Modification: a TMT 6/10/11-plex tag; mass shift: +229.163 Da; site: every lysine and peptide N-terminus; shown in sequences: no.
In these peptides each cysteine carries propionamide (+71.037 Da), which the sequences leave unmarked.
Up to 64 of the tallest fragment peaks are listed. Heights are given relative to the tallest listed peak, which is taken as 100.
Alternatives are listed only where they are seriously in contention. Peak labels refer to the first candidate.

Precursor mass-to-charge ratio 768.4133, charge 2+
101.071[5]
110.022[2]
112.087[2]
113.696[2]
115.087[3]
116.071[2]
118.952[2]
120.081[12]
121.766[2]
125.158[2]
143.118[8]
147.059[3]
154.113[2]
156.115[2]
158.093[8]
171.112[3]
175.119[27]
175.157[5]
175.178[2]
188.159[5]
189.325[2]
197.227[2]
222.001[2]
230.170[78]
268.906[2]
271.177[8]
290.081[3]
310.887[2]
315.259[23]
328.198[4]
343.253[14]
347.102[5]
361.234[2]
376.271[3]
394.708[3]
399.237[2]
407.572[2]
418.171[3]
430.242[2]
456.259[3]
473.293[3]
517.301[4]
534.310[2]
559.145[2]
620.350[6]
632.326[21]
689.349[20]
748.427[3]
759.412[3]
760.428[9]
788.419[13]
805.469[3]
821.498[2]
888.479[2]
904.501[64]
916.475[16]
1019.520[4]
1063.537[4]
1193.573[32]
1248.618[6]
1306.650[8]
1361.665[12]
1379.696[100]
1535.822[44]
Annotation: [(101.071, "imm(Q)"), (112.087, "imm(R-NH3)"), (120.081, "imm(F)"), (143.118, "GI-CO internal"), (158.093, "y1-NH3"), (171.112, "GI internal"), (175.119, "y1"), (230.170, "intact tag"), (271.177, "y2-NH3"), (290.081, "CD internal"), (315.259, "a1"), (328.198, "y3-NH3"), (343.253, "b1"), (347.102, "CDG internal"), (399.237, "y4-NH3"), (456.259, "y5-NH3"), (517.301, "b2"), (620.350, "y6"), (632.326, "b3"), (689.349, "b4"), (759.412, "precursor-H2O^2"), (788.419, "b5"), (888.479, "a6"), (904.501, "y9"), (916.475, "b6"), (1019.520, "y10"), (1063.537, "b7"), (1193.573, "y11"), (1248.618, "b10"), (1535.822, "precursor")]
Leading candidate: ICDGVQFGAGIR
Assignment confidence: 99%
Mods: only the fixed ones
Elemental formula: C64[13C]4H111N18[15N]O19S
Precursor mass error: -0.5 ppm
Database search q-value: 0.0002
Protein match: Sorting and assembly machinery component 50 homolog (Samm50, Q8BGH2)
Organism: Mus musculus
Order taken from the database: G8-G10

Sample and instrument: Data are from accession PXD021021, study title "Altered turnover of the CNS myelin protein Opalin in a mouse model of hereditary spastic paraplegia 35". Sample species: Mus musculus. Digestion enzyme: trypsin. Tandem mass spectra were obtained on LTQ Orbitrap Velos. Multiply charged fragments may be listed at their singly charged m/z, since the data were charge-deconvoluted.